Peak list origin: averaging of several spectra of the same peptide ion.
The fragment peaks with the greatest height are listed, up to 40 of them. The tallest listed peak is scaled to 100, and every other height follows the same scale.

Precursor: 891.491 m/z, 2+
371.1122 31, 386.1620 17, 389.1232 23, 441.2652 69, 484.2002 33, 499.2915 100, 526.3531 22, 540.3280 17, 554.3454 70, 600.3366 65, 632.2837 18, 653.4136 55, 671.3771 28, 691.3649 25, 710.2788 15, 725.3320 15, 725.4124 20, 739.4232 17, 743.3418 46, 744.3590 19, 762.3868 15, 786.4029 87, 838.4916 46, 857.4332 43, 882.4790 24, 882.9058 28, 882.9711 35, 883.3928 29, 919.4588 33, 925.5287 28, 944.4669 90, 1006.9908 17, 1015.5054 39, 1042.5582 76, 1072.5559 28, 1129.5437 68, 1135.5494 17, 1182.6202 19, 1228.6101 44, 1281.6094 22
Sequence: VLLDIVNASAN[+0.9840]ATPGLGR
Est. probability: 99%
Calculated mass: 1780.9683 Da
Intensity explained: 62%
Backbone bonds with an ion: 10 of 17
Residues the ladder does not order: V1-D4, P14-R18
Peaks accounted for: 441.2652 = b4, 499.2915 = y5, 526.3531 = a5, 554.3454 = b5, 600.3366 = y6, 653.4136 = b6, 671.3771 = y7, 786.4029 = y8, 838.4916 = b8, 857.4332 = y9, 882.4790 = precursor-18(2+), 882.9711 = precursor-17(2+), 925.5287 = b9, 944.4669 = y10, 1015.5054 = y11, 1129.5437 = y12, 1182.6202 = b12, 1228.6101 = y13

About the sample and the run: This one is from Zea mays. How were the ions fragmented? By CID.